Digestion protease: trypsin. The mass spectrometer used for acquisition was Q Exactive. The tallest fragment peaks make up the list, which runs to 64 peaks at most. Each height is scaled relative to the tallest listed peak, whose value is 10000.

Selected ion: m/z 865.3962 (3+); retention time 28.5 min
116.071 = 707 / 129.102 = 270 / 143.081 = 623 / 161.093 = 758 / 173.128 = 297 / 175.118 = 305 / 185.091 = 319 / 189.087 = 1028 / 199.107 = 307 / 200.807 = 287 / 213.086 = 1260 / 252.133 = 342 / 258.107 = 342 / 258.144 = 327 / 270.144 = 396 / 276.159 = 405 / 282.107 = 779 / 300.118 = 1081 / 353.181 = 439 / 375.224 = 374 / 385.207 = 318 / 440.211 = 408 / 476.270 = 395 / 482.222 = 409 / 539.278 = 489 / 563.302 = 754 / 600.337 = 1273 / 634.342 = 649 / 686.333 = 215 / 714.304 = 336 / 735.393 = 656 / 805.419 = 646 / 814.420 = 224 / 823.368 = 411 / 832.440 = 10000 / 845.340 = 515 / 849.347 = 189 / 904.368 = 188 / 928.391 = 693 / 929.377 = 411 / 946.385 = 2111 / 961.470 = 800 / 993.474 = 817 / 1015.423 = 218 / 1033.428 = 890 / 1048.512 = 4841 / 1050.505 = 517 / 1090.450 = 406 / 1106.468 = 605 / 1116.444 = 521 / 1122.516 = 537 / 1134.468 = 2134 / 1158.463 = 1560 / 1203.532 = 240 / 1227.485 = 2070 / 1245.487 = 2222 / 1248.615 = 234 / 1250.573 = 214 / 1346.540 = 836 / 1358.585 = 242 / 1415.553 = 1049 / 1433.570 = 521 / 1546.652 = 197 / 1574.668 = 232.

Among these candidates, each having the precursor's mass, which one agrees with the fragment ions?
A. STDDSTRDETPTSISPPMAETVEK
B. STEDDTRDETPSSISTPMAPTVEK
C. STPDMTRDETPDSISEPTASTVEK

(C)

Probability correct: 99%
Labelled peaks: y1-H2O (129.10); a2 (161.09); internal PD-CO (185.09); b2 (189.09); internal TP (199.11); internal PD (213.09); internal PTA-H2O (252.13); a3 (258.14); internal PTA (270.14); y2 (276.16); internal PDS-H2O (282.11); internal PDS (300.12); y3 (375.22); y4 (476.27); y5 (563.30); y6 (634.34); y7 (735.39); y8-H2O (814.42); y8 (832.44); b8 (904.37); y9 (961.47); b9-H2O (1015.42); b9 (1033.43); y10 (1048.51); a10 (1106.47); b10-H2O (1116.44); b10 (1134.47); y22 2+ (1203.53); y12 (1248.62); b12 (1346.54); b13-H2O (1415.55); b13 (1433.57); b14 (1546.65)